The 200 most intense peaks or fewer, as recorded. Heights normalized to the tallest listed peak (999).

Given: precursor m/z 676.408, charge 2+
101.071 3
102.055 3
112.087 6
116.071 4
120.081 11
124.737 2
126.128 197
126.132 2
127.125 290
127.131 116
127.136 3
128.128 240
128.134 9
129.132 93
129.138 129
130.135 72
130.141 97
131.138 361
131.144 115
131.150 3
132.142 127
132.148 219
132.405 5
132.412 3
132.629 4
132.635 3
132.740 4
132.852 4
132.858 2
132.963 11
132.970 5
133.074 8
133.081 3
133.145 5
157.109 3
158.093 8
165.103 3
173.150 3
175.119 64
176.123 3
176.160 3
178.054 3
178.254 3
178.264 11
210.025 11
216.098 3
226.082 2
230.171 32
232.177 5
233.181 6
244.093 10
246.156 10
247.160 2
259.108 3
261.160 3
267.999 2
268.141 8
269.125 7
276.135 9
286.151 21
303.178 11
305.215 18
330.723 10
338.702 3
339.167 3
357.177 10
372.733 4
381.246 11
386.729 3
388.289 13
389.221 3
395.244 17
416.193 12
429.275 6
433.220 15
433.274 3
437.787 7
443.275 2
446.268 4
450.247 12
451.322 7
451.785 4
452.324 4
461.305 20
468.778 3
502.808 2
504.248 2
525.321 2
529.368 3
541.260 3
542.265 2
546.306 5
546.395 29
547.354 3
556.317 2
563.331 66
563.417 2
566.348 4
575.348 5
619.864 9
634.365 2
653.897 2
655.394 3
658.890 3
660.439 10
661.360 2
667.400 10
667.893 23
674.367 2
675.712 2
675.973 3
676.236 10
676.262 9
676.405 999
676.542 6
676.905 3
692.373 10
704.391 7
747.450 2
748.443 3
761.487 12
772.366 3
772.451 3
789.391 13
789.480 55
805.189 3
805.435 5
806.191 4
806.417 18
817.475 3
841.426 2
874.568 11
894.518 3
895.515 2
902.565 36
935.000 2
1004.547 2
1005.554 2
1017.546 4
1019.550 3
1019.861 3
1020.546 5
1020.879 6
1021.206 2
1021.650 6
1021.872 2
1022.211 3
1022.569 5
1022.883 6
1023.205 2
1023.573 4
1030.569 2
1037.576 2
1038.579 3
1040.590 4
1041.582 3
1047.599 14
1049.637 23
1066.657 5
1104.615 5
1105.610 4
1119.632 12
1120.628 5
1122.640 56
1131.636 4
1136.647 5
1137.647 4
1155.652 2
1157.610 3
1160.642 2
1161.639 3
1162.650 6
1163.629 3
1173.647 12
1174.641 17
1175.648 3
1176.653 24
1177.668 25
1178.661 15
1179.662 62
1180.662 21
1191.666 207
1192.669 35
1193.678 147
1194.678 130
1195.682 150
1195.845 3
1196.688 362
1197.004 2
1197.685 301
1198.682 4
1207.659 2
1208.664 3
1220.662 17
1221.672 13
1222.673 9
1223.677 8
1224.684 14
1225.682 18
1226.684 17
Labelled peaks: 175.119 is y1 +R; 303.178 is y2 +Q; 450.247 is y3 +F; 563.331 is y4 +L; 692.373 is y5 +E; 806.417 is y6 +N; 619.864 is y7^2 +K[+304.2071]; 546.395 is b2 +LK[+304.2071]; 660.439 is b3 +N; 789.480 is b4 +E; 395.244 is b4^2; 902.565 is b5 +L; 451.785 is b5^2; 1049.637 is b6 +F; 525.321 is b6^2; 157.109 is y1-18; 158.093 is y1-17; 286.151 is y2-17; 433.220 is y3-17; 546.306 is y4-17; 674.367 is y5-18; 789.391 is y6-17; 529.368 is b2-17; 772.451 is b4-17; 386.729 is b4-17^2; 443.275 is b5-17^2; 761.487 is a4; 874.568 is a5; 667.400 is precursor-18^2; 667.893 is precursor-17^2; 676.405 is precursor^2; 339.167 is internal NEL-18; 357.177 is internal NEL; 389.221 is internal LFQ; 504.248 is internal NELF; 101.071 is Imm-Q; 102.055 is Imm-E; 112.087 is Imm-R-17; 120.081 is Imm-F; 305.215 is cleaved tag; 126.128 is tag reporter; 126.132 is tag reporter; 127.125 is tag reporter; 127.131 is tag reporter; 127.136 is tag reporter; 128.128 is tag reporter; 128.134 is tag reporter; 129.132 is tag reporter; 129.138 is tag reporter; 130.135 is tag reporter; 130.141 is tag reporter; 131.138 is tag reporter; 131.144 is tag reporter; 131.150 is tag reporter; 132.142 is tag reporter; 132.148 is tag reporter; 133.145 is tag reporter; 176.123 is y1+i; 676.905 is precursor^2+i
Peptide call: LK[+304.2071]NELFQR (99%)
PTMs: a TMTpro tag on K2; Theoretical neutral mass: 1350.7944 Da; Bond coverage: 7 of 7; Taxon: Mus musculus; Precursor neutral mass: 1350.801 Da; Residues whose order the peaks leave open: none

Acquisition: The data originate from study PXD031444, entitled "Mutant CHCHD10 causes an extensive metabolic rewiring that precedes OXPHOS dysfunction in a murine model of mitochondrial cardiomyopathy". Source organism: Mus musculus. Sample details: material: heart. Cleavage enzyme: trypsin. Acquisition details: instrument Orbitrap Fusion Lumos, fragmentation HCD.